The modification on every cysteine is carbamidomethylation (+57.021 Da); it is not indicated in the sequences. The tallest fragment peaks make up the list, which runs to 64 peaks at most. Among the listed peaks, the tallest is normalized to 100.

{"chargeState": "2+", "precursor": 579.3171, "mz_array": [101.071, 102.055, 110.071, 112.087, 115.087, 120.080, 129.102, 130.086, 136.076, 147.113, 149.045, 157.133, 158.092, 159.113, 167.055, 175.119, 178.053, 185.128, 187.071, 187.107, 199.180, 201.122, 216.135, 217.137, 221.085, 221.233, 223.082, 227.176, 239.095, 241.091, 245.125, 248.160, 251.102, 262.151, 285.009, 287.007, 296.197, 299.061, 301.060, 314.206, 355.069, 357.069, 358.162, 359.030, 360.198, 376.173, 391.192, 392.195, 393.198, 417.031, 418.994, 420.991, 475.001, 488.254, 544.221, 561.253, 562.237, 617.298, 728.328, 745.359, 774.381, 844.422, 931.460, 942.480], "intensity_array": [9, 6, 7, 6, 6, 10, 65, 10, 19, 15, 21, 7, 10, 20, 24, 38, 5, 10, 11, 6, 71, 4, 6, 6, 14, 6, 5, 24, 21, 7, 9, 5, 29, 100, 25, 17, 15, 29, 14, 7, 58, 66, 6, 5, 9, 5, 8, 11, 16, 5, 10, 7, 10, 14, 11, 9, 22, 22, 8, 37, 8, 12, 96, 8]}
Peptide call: LLSVQEQGQR
Estimated confidence: near certain, 99%
Runners-up: none in contention
Elemental formula: C48H84N16O17; Share of listed intensity explained: 32%; Cleavages seen: 7 of 9; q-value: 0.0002; Precursor neutral mass: 1156.620 Da; Residues whose order the peaks leave open: G8-Q9
Interpreted peaks: 101.071 immonium Q, 102.055 immonium E, 112.087 immonium R-NH3, 158.092 y1-NH3, 175.119 y1, 199.180 a2, 227.176 b2, 296.197 b3-H2O, 314.206 b3, 360.198 y3, 488.254 y4, 617.298 y5, 728.328 y6-NH3, 745.359 y6, 844.422 y7, 931.460 y8

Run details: Proteins were proteolysed with trypsin. Instrument | Orbitrap Fusion. Fragment peaks have been charge-reduced to 1+ wherever their charge could be determined.